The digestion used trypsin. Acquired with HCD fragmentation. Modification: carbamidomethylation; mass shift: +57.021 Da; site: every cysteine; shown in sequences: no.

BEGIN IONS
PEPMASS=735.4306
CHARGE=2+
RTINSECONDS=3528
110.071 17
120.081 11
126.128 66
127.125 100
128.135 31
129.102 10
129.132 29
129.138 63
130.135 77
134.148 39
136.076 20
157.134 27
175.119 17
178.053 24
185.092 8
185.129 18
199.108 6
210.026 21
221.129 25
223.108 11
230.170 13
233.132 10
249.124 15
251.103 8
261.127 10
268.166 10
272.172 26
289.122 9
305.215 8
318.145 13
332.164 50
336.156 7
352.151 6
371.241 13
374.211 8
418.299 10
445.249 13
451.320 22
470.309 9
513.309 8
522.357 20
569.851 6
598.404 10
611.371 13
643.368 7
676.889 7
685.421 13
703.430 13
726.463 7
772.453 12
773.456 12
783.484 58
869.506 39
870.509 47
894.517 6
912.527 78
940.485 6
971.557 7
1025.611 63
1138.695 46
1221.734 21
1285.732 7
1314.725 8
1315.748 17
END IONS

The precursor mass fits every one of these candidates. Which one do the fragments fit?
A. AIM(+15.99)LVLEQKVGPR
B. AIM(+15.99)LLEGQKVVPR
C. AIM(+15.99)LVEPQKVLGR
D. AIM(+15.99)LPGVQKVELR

Answer: B (AIM(+15.99)LLEGQKVVPR).

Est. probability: 0.99
Fragment ions: a2 157.134, y1 175.119, b2 185.129, b3-CH4SO 268.166, y2 272.172, b3 332.164, y3 371.241, internal-IM(+15.99)L 374.211, b4 445.249, y4 470.309, y9^2+ 513.309, y10^2+ 569.851, y5 598.404, y11-CH4SO^2+ 611.371, y11^2+ 643.368, precursor-CH4SO^2+ 703.430, y6 726.463, y7 783.484, y8-H2O 894.517, y8 912.527, y9 1025.611, y10 1138.695, y11-CH4SO 1221.734, y11 1285.732